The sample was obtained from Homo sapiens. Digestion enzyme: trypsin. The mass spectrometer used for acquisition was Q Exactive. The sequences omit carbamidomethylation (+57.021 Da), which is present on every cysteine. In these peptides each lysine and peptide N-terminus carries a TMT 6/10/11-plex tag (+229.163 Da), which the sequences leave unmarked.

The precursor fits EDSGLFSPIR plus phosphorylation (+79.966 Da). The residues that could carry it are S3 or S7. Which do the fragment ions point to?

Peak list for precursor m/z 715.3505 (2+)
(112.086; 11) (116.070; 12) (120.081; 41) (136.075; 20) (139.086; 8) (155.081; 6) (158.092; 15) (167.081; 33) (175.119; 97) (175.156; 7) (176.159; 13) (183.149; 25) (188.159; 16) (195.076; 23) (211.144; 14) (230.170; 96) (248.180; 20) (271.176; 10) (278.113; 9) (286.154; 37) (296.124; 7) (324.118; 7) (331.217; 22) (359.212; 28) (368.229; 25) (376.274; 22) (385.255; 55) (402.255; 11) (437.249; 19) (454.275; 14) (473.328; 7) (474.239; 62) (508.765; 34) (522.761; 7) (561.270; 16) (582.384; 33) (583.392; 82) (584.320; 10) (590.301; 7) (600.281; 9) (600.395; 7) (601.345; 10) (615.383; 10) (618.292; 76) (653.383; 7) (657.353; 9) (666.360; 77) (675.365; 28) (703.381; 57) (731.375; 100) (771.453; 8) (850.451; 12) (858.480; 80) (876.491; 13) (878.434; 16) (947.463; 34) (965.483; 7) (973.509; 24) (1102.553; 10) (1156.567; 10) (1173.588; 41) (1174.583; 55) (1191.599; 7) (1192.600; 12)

The answer is S7, corresponding to EDSGLFS[Phospho]PIR. S7 accounts for b3 at 561.270, b4 at 618.292 and b5 at 731.375, which S3 cannot do.

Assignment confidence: almost certain
Fragment matches:
731.375: b5
175.119: y1
230.170: intact tag
858.480: y8-H3PO4
666.360: precursor-H3PO4++
618.292: b4
474.239: b2
703.381: a5
385.255: y3
120.081: imm F
947.463: b7-H3PO4
359.212: b1
183.149: internal PI-CO
368.229: y3-NH3
973.509: y9-H3PO4
331.217: a1
561.270: b3
158.092: y1-NH3
454.275: y4-H3PO4
211.144: internal PI
112.086: imm R-NH3
601.345: y5-H3PO4
271.176: y2-NH3
600.281: b4-H2O
771.453: y7-H3PO4
590.301: a4